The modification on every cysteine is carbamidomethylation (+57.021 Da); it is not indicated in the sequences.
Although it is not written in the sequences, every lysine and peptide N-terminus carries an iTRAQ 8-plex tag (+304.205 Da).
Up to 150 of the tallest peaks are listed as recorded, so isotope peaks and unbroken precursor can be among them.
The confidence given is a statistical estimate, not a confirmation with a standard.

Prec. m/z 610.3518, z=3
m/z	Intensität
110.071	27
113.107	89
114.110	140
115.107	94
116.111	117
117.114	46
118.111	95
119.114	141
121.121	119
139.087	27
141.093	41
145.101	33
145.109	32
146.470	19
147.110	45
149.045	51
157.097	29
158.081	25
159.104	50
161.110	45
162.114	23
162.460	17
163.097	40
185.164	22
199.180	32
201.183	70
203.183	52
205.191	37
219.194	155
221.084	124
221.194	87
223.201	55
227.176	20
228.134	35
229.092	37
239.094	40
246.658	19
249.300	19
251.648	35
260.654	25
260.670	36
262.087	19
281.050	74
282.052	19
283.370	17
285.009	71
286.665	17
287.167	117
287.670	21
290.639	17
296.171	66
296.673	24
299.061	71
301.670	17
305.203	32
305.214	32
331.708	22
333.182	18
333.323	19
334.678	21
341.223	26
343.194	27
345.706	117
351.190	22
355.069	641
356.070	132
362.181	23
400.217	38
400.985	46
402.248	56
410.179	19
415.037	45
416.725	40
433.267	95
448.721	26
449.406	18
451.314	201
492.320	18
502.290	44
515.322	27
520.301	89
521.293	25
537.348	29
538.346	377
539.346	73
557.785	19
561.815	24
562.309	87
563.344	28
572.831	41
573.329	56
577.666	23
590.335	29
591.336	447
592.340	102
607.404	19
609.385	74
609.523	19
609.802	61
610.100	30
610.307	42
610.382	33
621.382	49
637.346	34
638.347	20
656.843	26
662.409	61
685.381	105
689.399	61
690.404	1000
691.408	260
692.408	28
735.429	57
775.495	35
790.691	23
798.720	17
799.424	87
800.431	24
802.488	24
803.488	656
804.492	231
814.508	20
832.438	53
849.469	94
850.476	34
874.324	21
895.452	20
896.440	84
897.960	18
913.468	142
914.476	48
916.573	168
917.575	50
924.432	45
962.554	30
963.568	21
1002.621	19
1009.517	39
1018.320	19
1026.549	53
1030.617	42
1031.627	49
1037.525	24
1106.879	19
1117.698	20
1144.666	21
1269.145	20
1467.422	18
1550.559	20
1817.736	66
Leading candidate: QSAVIINNM[Oxidation]SK
Reliability: almost certain, 99%
Modifications: oxidation on M9; Precursor error: -0.1 ppm; Bond coverage: 10 of 10; Observed mass: 1828.034 Da
Peak assignments: y_1+ +K = 451.31, y_2+ +S = 538.35, y_3+ +M[Oxidation] = 685.38, y_3++ = 343.19, y_4+ +N = 799.42, y_4++ = 400.22, y_5+ +N = 913.47, y_6+ +I = 1026.55, b_1+ +Q = 433.27, b_2+ +S = 520.30, b_3+ +A = 591.34, b_4+ +V = 690.40, b_5+ +I = 803.49, b_6+ +I = 916.57, b_7+ +N = 1030.62, b_8+ +N = 1144.67, y_2-H2O++ = 260.67, y_3-CH4SO+ = 621.38, y_3-NH3++ = 334.68, y_4-CH4SO+ = 735.43, y_5-CH4SO+ = 849.47, y_5-H2O+ = 895.45, y_5-NH3+ = 896.44, y_5-NH3++ = 448.72, y_6-CH4SO+ = 962.55, y_6-NH3+ = 1009.52, b_2-H2O+ = 502.29, b_3-H2O+ = 573.33, a_3+ = 563.34, a_4+ = 662.41, a_5+ = 775.50, a_7+ = 1002.62, internal II-CO = 199.18, internal II = 227.18, internal IN = 228.13, internal NN = 229.09, internal NM[Oxidation] = 262.09, intact tag = 305.21, reporter ion = 113.11, reporter ion = 114.11, reporter ion = 115.11, reporter ion = 116.11, reporter ion = 117.11, reporter ion = 118.11, reporter ion = 119.11, reporter ion = 121.12, y_2+ 13C = 539.35, b_3+ 13C = 592.34, b_4+ 13C = 691.41, b_4+ 13C2 = 692.41, y_4+ 13C = 800.43, b_5+ 13C = 804.49, y_5-CH4SO+ 13C = 850.48, y_5+ 13C = 914.48, b_6+ 13C = 917.58, y_6-CH4SO+ 13C = 963.57, b_7+ 13C = 1031.63

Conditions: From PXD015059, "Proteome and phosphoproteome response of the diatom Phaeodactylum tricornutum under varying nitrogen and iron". This one is from Phaeodactylum tricornutum. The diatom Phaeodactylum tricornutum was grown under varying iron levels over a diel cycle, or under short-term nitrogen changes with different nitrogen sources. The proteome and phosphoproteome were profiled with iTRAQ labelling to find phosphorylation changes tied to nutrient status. Sample conditions: material: cells; fraction: fraction 1. Source instrument: LTQ Orbitrap Velos.